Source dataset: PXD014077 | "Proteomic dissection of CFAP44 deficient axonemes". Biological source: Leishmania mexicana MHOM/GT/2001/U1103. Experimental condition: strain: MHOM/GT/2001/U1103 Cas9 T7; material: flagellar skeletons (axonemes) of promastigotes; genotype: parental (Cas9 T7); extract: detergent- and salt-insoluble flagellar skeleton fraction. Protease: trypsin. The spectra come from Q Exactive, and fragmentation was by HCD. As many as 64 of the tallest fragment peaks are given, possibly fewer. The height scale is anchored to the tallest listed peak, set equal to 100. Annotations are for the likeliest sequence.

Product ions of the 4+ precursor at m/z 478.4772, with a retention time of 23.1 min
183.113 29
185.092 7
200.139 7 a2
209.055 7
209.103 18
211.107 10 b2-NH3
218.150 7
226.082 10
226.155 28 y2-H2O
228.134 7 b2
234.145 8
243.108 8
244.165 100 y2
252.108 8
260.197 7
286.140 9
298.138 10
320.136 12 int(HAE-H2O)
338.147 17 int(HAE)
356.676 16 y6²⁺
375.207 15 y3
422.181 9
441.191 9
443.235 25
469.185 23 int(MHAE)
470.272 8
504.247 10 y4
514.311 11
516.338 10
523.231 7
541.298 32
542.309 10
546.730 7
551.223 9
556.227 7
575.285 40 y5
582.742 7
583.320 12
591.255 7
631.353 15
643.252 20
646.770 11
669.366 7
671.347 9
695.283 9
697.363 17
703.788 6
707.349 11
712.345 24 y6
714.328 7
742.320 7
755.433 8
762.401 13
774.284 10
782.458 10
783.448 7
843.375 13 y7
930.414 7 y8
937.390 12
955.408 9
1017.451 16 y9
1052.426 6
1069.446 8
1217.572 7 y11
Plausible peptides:
  LNQSNHTVSSMHAEMPK [firm, 99%]
Modified residues: none; Molecular formula: C78H127N25O27S2; Monoisotopic mass: 1909.8775 Da; Backbone bonds with an ion: 10 of 16; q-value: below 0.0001; From protein: Probable eukaryotic initiation factor 4A (LMXM_01_0770, E9AJG4); Location: 340-356; Species: Leishmania mexicana; Neutral mass: 1909.880 Da; Residues the ladder does not order: L1-N2, Q3-H6, T7-V8, P16-K17